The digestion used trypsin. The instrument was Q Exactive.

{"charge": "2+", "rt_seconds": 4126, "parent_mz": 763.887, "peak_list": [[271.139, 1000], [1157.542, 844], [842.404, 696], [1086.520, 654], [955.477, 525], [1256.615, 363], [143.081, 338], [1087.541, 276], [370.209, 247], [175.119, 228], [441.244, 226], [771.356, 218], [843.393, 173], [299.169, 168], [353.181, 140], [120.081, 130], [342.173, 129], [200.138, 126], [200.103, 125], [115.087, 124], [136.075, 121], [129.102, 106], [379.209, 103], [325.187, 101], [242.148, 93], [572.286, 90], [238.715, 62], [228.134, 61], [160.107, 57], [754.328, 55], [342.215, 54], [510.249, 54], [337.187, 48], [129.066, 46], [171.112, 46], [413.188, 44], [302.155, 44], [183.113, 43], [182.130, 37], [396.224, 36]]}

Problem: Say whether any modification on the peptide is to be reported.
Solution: None.

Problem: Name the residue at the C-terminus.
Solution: That is arginine (R).

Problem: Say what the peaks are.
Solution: 175.12 (y1), 379.21 (y3), 510.25 (y4), 771.36 (y6), 842.40 (y7), 955.48 (y8), 1086.52 (y9), 1157.54 (y10), 1256.62 (y11), 143.08 (b2), 271.14 (b3), 370.21 (b4), 441.24 (b5), 572.29 (b6), 754.33 (y6-NH3), 413.19 (y7-NH3 2+), 353.18 (b4-NH3), 115.09 (a2), 342.22 (a4), 171.11 (internal-VA), 200.10 (internal-AQ), 200.14 (internal-QV-CO), 228.13 (internal-QV), 299.17 (internal-AQV), 302.16 (internal-VAM), 120.08 (imm. F)

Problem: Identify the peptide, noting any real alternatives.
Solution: AAQVAMIANFMGFR
Confidence: secure, 99%
Close rivals: none

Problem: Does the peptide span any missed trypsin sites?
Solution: None.